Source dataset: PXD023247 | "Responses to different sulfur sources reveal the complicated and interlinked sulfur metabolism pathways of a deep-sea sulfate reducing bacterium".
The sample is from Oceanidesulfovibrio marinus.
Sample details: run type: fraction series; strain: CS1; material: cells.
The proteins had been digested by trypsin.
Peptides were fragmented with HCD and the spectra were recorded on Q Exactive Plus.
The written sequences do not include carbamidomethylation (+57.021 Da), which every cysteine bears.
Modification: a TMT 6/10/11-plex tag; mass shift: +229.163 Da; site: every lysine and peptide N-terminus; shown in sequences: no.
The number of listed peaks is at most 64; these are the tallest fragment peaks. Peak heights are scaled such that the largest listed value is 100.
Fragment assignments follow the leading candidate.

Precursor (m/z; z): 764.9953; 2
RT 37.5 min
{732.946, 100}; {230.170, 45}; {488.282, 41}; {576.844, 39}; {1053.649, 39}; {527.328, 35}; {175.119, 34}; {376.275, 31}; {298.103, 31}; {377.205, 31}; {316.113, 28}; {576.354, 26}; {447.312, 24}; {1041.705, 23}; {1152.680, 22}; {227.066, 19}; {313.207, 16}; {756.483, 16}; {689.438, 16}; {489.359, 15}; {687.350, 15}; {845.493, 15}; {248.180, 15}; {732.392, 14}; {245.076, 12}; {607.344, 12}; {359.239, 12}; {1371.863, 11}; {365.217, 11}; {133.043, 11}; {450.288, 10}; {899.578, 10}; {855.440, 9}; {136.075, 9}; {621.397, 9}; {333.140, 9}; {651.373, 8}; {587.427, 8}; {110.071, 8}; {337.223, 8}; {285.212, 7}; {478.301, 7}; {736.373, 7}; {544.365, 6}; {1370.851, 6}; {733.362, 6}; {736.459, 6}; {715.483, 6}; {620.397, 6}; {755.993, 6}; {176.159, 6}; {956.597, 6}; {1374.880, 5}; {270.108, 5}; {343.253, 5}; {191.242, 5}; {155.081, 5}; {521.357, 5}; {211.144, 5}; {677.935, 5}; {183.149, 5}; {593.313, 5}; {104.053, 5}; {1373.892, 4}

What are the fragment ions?
175.12 is y1, 230.17 is tag ion, 359.24 is y3, 488.28 is y4, 521.36 is b5++, 587.43 is b1, 621.40 is b7++, 677.94 is b8++, 755.99 is prec-H2O++, 756.48 is prec-NH3++, 1041.71 is b5

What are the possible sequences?
- KLLLDEAIR, probability 99%

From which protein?
Large ribosomal subunit protein bL9 (rplI, A0ABX6NK14), residues 117 to 125.

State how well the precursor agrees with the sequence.
Referenced to the computed m/z of 764.9950, the error is +0.4 ppm.

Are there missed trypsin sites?
It contains 1, located after K1.

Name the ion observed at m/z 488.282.
Ion y4 is the peak at m/z 488.282: the last 4 residues (EAIR), charge 1+.